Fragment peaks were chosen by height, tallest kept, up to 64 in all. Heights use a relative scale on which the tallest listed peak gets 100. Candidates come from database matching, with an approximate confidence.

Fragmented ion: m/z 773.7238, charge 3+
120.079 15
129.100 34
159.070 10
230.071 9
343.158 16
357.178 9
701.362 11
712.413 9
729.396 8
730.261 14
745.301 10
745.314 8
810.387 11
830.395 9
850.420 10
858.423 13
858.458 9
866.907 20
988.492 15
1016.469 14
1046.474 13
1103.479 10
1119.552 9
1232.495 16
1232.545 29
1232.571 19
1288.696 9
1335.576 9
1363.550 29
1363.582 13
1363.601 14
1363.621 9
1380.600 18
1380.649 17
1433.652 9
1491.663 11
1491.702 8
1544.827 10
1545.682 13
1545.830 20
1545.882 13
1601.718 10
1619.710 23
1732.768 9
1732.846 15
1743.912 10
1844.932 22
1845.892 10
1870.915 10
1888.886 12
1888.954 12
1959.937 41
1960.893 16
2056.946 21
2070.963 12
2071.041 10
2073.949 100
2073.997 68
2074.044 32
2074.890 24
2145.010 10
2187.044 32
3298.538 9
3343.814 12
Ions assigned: 343.158: int. IDN, 745.314: b7, 810.387: b15 2+, 830.395: a8, 858.423: b8, 866.907: b16 2+, 1016.469: b10, 1103.479: b11, 1232.545: b12, 1335.576: a13, 1363.582: b13, 1491.663: b14, 1601.718: b15-H2O, 1619.710: b15, 1732.846: b16, 1845.892: b17, 1960.893: b18, 2056.946: b19-H2O, 2074.890: b19
Top candidate: GEGEDTRLSASEMKQLIDNIL (confidence 99%)
Elemental formula: C96H163N27O37S; Calculated monoisotopic mass: 2318.1424 Da; Precursor error: +3.1 ppm; Bond coverage: 12 of 20; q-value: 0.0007; Protein: Calcium and integrin-binding protein 1 (CIB1, Q99828); Organism: Homo sapiens; Residues the ladder does not order: G1-R7, S9-A10

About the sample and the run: Species sampled: Homo sapiens. The experiment did not involve protease digestion of the sample. MS/MS acquired on TripleTOF 5600.